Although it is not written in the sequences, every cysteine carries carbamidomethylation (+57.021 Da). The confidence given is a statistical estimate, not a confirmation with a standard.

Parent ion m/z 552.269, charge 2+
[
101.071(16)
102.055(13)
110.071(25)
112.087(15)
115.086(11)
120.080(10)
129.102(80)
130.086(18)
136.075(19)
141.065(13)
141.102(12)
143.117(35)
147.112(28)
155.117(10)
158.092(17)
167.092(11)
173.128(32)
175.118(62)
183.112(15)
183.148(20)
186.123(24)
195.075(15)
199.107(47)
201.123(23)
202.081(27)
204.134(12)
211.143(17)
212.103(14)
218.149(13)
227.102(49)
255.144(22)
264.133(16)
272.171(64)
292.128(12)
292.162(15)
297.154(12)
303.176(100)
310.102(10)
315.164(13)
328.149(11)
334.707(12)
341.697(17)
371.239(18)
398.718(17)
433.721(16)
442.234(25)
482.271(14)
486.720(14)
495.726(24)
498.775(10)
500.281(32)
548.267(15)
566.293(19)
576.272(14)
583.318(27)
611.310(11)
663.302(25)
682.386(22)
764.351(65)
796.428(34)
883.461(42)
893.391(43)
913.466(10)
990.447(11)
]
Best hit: LPETSSADQR 0.99
Elemental formula: C44H74N14O19 | Calculated mass: 1102.5255 Da | Explained intensity: 31% | Neutral mass: 1102.523 Da | Residues whose order the peaks leave open: S6-D8
Peaks accounted for:
| m/z | ion |
|---|---|
| 101.071 | imm(Q) |
| 102.055 | imm(E) |
| 112.087 | imm(R-17) |
| 158.092 | y1-17 |
| 175.118 | y1 |
| 183.148 | a2 |
| 211.143 | b2 |
| 303.176 | y2 |
| 328.149 | int PET |
| 486.720 | y9-18^2 |
| 495.726 | y9^2 |
| 576.272 | y5 |
| 663.302 | y6 |
| 764.351 | y7 |
| 893.391 | y8 |
| 990.447 | y9 |

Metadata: Protein cleavage by trypsin. The instrument was Q Exactive HF, and the fragmentation method was HCD.